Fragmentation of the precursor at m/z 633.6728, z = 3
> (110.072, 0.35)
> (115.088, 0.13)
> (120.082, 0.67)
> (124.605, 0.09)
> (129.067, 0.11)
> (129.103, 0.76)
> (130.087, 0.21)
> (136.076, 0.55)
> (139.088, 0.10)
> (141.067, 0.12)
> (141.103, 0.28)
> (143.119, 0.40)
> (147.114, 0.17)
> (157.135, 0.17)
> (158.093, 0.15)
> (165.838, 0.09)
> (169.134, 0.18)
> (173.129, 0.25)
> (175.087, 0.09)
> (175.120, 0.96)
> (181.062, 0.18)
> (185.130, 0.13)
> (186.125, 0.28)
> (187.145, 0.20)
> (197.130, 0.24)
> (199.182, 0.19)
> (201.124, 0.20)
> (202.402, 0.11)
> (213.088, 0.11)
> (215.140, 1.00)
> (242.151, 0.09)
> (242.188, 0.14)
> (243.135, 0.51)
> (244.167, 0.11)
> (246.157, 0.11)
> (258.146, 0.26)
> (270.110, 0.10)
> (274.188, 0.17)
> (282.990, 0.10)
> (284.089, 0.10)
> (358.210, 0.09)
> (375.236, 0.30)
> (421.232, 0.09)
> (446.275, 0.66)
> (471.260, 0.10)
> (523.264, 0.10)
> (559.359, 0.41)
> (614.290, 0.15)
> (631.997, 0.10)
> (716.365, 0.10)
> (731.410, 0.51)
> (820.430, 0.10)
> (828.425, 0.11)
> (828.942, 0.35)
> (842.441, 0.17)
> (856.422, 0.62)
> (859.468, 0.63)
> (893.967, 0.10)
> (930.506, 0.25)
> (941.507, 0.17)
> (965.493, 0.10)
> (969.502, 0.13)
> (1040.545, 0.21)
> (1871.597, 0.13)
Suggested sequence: LEVERDNLAQD[Carbamidomethyl]LATVR (prob. 0.90)
Mods: carbamidomethylation on D11 | Chemical formula: C79H135N25O29 | Theoretical neutral mass: 1897.9858 Da | Precursor mass error: +5.7 ppm | Share of listed intensity explained: 53% | Measured neutral mass: 1897.997 Da | Order not fixed by the main ion series: L1-E2, V3-N7
Fragment assignments: 157.135 [internal-LA-CO] | 158.093 [y1-NH3] | 173.129 [internal-TV-CO] | 175.120 [y1] | 185.130 [internal-LA] | 201.124 [internal-TV] | 215.140 [a2] | 243.135 [b2] | 274.188 [y2] | 358.210 [y3-NH3] | 375.236 [y3] | 421.232 [y7-H2O²⁺] | 446.275 [y4] | 559.359 [y5] | 731.410 [y6] | 820.430 [y14-NH3²⁺] | 828.425 [a7] | 828.942 [y14²⁺] | 842.441 [y7-NH3] | 856.422 [b7] | 859.468 [y7] | 930.506 [y8] | 941.507 [a8] | 969.502 [b8] | 1040.545 [b9]

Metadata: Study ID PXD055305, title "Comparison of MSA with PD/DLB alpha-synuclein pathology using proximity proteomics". Origin (species): Homo sapiens. The sample: material: post-mortem brain sections (striatum and midbrain, pooled); extract: streptavidin bead capture of BAR-biotinylated proteins. Enzymatic digestion was performed using trypsin. For these measurements the instrument was Orbitrap Fusion and fragmentation was done by HCD.